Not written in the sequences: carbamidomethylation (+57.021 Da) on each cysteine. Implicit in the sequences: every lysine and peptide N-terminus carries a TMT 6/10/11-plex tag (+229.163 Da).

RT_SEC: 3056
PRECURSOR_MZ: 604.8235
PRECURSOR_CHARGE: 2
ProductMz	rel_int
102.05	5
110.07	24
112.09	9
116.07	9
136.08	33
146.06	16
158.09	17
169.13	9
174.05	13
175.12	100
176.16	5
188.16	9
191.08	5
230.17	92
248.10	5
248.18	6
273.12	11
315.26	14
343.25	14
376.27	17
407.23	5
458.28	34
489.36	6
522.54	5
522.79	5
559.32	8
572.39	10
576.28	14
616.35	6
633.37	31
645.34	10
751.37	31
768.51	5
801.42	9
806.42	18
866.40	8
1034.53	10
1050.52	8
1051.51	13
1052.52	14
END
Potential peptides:
1) IDTGW(kyn)LDR - highly likely, 90%
Chemical formula: C50[13C]4H86N13[15N]O17 | Error: -6.2 ppm | Explained intensity: 59% | Backbone bonds with an ion: 6 of 7 | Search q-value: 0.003 | Protein's organism: Mus musculus | Neutral mass: 1207.632 Da | Order not shown by the fragments: L6-D7
Ions assigned:
y1: 175.12
tag ion: 230.17
b2: 458.28
y6: 751.37
b5: 806.42
y1-NH3: 158.09
b1: 343.25
a1: 315.26
y4-NH3: 576.28
y2-NH3: 273.12
b7: 1034.53
imm R-NH3: 112.09
y7: 866.40
b3: 559.32
b4: 616.35
internal-GW(kyn): 248.10

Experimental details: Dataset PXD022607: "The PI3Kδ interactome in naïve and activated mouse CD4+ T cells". Species: Mus musculus. Sample conditions: material: CD4+ T cell blasts; extract: streptavidin affinity purification; mixed: p110δ-AviTag vs control pull-down, unstimulated vs TCR-stimulated. Enzyme used for proteolysis: trypsin. MS/MS on Q Exactive Plus, fragmentation by HCD.